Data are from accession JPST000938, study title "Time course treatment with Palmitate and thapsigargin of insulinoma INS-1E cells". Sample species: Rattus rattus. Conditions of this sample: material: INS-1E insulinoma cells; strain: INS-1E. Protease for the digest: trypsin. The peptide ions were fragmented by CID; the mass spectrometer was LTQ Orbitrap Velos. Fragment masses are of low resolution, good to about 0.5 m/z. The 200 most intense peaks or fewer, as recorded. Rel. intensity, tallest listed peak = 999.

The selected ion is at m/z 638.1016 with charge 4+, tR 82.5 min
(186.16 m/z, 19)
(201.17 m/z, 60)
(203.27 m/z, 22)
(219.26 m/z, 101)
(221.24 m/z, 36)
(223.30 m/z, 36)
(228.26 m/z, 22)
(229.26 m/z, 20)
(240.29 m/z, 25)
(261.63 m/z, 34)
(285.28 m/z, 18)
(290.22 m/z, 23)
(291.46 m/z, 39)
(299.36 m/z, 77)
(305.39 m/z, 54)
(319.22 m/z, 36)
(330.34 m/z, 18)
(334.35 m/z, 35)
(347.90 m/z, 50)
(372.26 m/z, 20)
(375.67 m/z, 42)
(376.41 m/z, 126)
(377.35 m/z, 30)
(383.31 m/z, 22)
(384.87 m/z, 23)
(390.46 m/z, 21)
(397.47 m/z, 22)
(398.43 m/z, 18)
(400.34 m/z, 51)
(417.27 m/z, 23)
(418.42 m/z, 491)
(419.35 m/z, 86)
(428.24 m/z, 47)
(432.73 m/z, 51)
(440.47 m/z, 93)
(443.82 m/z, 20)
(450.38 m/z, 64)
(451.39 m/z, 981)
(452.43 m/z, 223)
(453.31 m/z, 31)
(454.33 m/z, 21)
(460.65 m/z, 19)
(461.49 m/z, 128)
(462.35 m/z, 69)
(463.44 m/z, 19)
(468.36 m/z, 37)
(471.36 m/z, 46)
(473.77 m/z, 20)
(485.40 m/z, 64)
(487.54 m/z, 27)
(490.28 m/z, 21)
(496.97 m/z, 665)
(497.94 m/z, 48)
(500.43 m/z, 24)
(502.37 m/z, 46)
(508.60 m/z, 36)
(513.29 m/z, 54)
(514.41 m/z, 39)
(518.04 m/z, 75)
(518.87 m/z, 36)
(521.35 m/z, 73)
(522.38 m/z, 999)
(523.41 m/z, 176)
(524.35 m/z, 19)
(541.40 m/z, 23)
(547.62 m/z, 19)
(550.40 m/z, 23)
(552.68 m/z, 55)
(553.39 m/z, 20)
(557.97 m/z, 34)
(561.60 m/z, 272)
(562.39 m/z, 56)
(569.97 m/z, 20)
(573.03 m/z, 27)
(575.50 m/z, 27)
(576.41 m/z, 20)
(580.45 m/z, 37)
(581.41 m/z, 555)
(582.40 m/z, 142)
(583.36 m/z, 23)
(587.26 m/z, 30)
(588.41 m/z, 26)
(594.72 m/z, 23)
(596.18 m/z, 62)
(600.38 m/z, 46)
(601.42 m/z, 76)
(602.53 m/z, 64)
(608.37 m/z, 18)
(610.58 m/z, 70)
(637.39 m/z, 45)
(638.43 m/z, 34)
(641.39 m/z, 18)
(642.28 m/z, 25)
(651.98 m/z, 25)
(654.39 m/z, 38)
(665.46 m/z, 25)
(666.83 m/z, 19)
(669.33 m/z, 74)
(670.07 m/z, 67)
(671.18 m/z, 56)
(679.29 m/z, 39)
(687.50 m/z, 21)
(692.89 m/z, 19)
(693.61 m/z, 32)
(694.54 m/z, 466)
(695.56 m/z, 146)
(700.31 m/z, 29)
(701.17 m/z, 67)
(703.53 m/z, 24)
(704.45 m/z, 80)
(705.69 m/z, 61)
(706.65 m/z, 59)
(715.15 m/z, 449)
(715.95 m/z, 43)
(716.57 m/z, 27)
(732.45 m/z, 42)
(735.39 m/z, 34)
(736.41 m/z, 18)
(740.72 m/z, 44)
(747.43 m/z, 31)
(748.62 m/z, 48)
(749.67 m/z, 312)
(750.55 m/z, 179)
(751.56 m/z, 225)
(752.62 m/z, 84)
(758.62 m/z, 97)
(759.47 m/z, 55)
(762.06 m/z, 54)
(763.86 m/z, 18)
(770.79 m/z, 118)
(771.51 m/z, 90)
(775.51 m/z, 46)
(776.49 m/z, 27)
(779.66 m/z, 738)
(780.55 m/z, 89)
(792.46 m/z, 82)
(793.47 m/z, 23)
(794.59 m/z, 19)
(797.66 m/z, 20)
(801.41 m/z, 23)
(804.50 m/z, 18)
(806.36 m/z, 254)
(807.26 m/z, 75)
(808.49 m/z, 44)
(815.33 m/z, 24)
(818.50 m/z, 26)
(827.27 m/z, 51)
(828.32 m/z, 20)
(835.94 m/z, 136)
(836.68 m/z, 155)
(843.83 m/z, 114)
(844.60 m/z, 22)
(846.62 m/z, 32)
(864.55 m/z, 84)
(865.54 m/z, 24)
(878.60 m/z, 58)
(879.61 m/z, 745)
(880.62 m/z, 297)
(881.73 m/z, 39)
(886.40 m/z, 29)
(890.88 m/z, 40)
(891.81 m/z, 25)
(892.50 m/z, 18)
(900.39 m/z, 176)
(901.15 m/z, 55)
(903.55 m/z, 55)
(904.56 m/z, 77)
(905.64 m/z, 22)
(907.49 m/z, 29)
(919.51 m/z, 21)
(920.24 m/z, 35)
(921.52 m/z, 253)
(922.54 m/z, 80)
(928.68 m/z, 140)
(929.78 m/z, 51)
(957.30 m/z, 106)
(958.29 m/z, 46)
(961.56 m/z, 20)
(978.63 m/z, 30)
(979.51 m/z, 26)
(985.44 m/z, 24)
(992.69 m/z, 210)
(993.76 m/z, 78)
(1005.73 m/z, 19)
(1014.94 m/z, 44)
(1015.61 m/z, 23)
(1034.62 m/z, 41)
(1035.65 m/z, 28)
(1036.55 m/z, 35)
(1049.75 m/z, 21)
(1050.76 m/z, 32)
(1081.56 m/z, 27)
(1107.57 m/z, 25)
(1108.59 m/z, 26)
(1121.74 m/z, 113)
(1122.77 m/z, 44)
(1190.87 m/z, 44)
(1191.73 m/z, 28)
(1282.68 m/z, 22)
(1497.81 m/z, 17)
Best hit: [+304.2054]-IYLGQLEC[+57.0215]FSLGNLDAK[+304.2054] (99%)
Modified residues: an iTRAQ 8-plex tag on the N-terminus, carbamidomethylation on C8 and an iTRAQ 8-plex tag on K17 | Formula: C101[13C]14H185N27[15N]2O33S | Error: -1.9 ppm | Intensity explained: 61% | Bond coverage: 14 of 16 | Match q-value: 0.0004 | Residues whose order the peaks leave open: E7-F9
Matched peaks:
mz,ion
451.39,y1
522.38,y2
750.55,y4
864.55,y5
921.52,y6
461.49,y6(2+)
1034.62,y7
561.60,y8(2+)
779.66,y11(2+)
835.94,y12(2+)
928.68,y14(2+)
418.42,b1
581.41,b2
694.54,b3
751.56,b4
879.61,b5
440.47,b5(2+)
992.69,b6
496.97,b6(2+)
758.62,b10(2+)
843.83,b12(2+)
957.30,b14(2+)
846.62,y5-18
749.67,b10-18(2+)
715.15,y10(2+) or b9(2+)
900.39,y13(2+) or b13(2+)
1121.74,y8 or b7
419.35,b1 13C
452.43,y1 13C
523.41,y2 13C
582.40,b2 13C
695.56,b3 13C
752.62,b4 13C
865.54,y5 13C
880.62,b5 13C
922.54,y6 13C
993.76,b6 13C
1035.65,y7 13C